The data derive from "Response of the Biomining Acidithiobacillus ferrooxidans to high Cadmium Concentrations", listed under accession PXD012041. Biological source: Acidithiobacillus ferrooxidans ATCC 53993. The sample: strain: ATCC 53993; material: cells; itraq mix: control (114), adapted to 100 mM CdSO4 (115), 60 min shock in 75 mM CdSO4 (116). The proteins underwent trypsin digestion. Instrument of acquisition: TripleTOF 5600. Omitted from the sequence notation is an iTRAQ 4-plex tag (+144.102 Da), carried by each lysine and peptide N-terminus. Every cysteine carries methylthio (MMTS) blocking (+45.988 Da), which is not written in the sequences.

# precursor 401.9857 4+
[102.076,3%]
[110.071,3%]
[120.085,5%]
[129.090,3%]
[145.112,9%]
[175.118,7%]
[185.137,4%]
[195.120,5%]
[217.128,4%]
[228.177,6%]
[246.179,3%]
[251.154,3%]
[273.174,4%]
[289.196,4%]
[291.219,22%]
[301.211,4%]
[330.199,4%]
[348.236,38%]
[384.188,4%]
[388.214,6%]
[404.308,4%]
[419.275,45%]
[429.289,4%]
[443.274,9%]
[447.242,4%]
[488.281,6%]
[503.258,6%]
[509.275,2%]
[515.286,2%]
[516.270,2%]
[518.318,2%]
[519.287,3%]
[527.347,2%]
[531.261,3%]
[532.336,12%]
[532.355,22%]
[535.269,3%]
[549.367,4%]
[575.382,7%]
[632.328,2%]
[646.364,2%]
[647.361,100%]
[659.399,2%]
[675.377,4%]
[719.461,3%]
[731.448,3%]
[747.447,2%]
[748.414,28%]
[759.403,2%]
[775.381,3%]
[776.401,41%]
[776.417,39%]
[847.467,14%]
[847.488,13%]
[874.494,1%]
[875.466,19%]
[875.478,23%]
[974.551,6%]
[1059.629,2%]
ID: KDDEVVVLAGK, probability 90%
Molecular formula: C63[13C]9H125N16[15N]3O21; Theoretical neutral mass: 1603.9510 Da; Precursor error: -23.2 ppm; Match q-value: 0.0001; Protein: Large ribosomal subunit protein uL24 (rplX, B5ELZ0); Position in protein: 6-16; Taxon: Acidithiobacillus ferrooxidans; Precursor neutral mass: 1603.914 Da; Stretches of unproven order: K1-D2
Peak assignments:
647.36 → b(3)
419.28 → y(3)
776.40 → b(4)
348.24 → y(2)
748.41 → a(4)
291.22 → y(1)
532.36 → y(4)
875.47 → b(5)
532.34 → b(2)
974.55 → b(6)